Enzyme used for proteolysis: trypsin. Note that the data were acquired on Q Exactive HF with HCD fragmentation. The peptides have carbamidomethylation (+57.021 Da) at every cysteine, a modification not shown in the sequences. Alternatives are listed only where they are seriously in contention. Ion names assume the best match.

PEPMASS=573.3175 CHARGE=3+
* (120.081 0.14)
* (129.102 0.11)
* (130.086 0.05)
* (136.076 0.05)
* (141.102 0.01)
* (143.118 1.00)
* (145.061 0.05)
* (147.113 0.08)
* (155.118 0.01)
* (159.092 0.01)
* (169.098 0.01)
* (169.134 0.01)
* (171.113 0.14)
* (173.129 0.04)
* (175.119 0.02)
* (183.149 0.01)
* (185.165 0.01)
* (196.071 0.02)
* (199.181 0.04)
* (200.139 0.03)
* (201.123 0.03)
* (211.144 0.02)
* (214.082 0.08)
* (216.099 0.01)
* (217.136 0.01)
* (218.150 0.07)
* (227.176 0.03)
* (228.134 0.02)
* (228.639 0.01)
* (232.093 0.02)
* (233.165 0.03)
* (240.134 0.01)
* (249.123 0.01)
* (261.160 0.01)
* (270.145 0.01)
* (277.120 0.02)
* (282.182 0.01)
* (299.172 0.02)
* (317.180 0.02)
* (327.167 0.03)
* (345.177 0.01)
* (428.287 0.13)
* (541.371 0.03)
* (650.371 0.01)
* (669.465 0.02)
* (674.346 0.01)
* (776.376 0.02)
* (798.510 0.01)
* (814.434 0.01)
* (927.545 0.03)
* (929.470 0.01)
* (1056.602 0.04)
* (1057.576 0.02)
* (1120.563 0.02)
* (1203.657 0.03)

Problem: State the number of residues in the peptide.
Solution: Residues: 16.

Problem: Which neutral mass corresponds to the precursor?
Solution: By the relation M = (m/z − 1.00728) × 3, M is 1716.931 Da.

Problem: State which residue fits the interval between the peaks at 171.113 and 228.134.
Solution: That is a gap of 57.021, so it matches glycine (G) (residue mass 57.021).

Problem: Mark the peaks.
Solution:
147.113,y(1) +K
218.150,y(2) +A
428.287,y(4) +PL
541.371,y(5) +L
669.465,y(6) +K
798.510,y(7) +E
927.545,y(8) +E
1056.602,y(9) +E
1203.657,y(10) +F
171.113,b(2) +GI
228.134,b(3) +G
129.102,y(1)-H2O
130.086,y(1)-NH3
201.123,y(2)-NH3
143.118,a(2)
200.139,a(3)
145.061,int(GS)
183.149,int(LP-CO)
211.144,int(LP)
214.082,int(GSS-H2O)
232.093,int(GSS)
233.165,int(LF-CO)
249.123,int(FE-CO)
261.160,int(LF)
277.120,int(FE)
282.182,int(PLA)
345.177,int(IGSS)
120.081,imm. F

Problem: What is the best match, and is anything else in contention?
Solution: GIGSSLFEEEKLPLAK (prob. 99%)

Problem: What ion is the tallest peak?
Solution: m/z 143.118, ion a(2), the first 2 residues (GI), charge 1+, minus CO.

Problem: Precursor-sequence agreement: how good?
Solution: With a calculated m/z of 573.3172, the error comes to +0.5 ppm.